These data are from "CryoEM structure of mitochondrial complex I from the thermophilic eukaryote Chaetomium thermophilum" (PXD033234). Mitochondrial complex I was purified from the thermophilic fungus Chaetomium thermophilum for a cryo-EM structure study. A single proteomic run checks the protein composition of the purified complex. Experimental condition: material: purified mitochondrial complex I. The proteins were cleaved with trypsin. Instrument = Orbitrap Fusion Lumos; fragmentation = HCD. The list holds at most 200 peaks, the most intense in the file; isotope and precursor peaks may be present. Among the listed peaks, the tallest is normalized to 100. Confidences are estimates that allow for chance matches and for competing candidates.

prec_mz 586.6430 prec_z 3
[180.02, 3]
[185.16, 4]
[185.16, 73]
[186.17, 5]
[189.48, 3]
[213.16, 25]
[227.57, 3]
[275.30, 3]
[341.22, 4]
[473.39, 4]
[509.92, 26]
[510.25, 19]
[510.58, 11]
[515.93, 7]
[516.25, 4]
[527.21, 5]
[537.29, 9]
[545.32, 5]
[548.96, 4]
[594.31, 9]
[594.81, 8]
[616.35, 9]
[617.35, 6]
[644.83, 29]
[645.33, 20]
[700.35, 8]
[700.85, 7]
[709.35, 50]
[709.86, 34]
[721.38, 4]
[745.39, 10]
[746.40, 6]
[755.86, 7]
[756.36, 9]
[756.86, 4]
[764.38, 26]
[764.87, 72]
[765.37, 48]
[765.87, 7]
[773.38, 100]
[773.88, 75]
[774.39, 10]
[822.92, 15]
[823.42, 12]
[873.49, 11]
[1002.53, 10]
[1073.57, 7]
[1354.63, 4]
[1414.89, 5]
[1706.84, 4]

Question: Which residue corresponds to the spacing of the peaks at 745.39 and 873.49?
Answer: That is a gap of 128.10, so it matches lysine (K) (residue mass 128.09).

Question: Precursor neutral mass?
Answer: 1756.907 Da, where the mass equals 3 times (m/z − 1.00728).

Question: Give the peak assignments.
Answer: 773.38 is y13^2, 773.88 is y13^2 isotope, 185.16 is a2, 764.87 is y13-NH3^2, 709.35 is y12^2, 765.37 is y13-NH3^2 isotope, 709.86 is y12^2 isotope, 644.83 is y11^2, 764.38 is y13-H2O^2, 213.16 is b2, 645.33 is y11^2 isotope, 822.92 is y14^2, 823.42 is y14^2 isotope, 873.49 is y7, 745.39 is y6, 774.39 is y13^2 2nd isotope, 1002.53 is y8, 594.31 is y10^2, 616.35 is y5, 537.29 is y9^2, 594.81 is y10^2 isotope, 700.35 is y12-H2O^2, 1073.57 is y9, 515.93 is y13^3, 765.87 is y13-NH3^2 2nd isotope, 700.85 is y12-H2O^2 isotope, 617.35 is y5 isotope, 746.40 is y6 isotope, 545.32 is y4, 186.17 is a2 isotope, 341.22 is b3

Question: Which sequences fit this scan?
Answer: LVQETNAEKEAQNKR [0.99]